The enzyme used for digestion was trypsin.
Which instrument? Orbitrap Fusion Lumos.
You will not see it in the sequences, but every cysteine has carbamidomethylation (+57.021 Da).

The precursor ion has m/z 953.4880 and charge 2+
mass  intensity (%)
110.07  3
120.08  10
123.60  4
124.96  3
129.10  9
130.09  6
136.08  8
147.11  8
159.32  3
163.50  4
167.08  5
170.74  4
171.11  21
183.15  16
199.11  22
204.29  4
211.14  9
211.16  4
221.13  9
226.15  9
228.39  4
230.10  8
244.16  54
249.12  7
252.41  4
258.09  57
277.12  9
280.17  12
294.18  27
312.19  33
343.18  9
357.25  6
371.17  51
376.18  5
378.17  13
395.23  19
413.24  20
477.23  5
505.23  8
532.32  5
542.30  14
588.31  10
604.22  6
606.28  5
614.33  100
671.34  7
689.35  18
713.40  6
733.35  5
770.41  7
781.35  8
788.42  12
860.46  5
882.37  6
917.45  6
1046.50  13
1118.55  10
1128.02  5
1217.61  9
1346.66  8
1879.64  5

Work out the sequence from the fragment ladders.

Neutral precursor mass: 1904.961 Da, from m/z 953.4880 at charge 2+.

y series read C-terminus first; origin at water plus a proton (19.018):
y1 147.11: +128.09 = K
y2 244.16: +97.05 = P
y3 357.25: +113.09 = L/I
y5 614.33: +257.08 = a gap that may be C(+57.02) + P (this step gives no order)
y6 713.40: +99.07 = V
y7 860.46: +147.06 = F
y9 1118.55: +258.09 = maybe E + E
y10 1217.61: +99.06 = V
y11 1346.66: +129.05 = E
How far from the last y ion to MH+? 559.31 = a stretch that the mass alone does not identify

The b ions, taken from the N-terminus, build up from a proton (1.007):
b2 199.11: +198.10 = a gap that may be P + T (this step gives no order)
b3 312.19: +113.08 = L/I
b4 413.24: +101.05 = T
b6 689.35: +276.11 = a gap that may be E + F (this step gives no order)
b7 788.42: +99.07 = V
b8 917.45: +129.03 = E
b9 1046.50: +129.05 = E

From b 413.24, y 1346.66 and the neutral mass: 147.08 = F

Together the steps give {198.10}LTFEVEEFV{257.08}LPK, with each open stretch written as its mass. L stands for leucine or isoleucine, which have the same mass.

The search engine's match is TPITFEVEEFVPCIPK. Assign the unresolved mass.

198.10 = TP (calculated 198.100)
257.08 = PC[Carbamidomethyl] (calculated 257.083)
Peptide mass: 1904.959 Da (calculated).

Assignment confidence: 0.98
What each peak is:
* 120.08 = immonium F
* 129.10 = y1-H2O
* 130.09 = y1-NH3
* 147.11 = y1
* 171.11 = a2
* 183.15 = int. PI-CO
* 199.11 = b2
* 211.14 = int. PI
* 221.13 = int. TF-CO
* 226.15 = y2-H2O
* 230.10 = int. PC-CO
* 244.16 = y2
* 249.12 = int. TF
* 258.09 = int. PC
* 277.12 = int. FE
* 294.18 = b3-H2O
* 312.19 = b3
* 357.25 = y3
* 371.17 = int. PCI
* 378.17 = int. TFE
* 395.23 = b4-H2O
* 413.24 = b4
* 477.23 = int. TFEV
* 505.23 = int. FEVE
* 542.30 = b5-H2O
* 614.33 = y5
* 671.34 = b6-H2O
* 689.35 = b6
* 713.40 = y6
* 770.41 = b7-H2O
* 788.42 = b7
* 860.46 = y7
* 917.45 = b8
* 1046.50 = b9
* 1118.55 = y9
* 1217.61 = y10
* 1346.66 = y11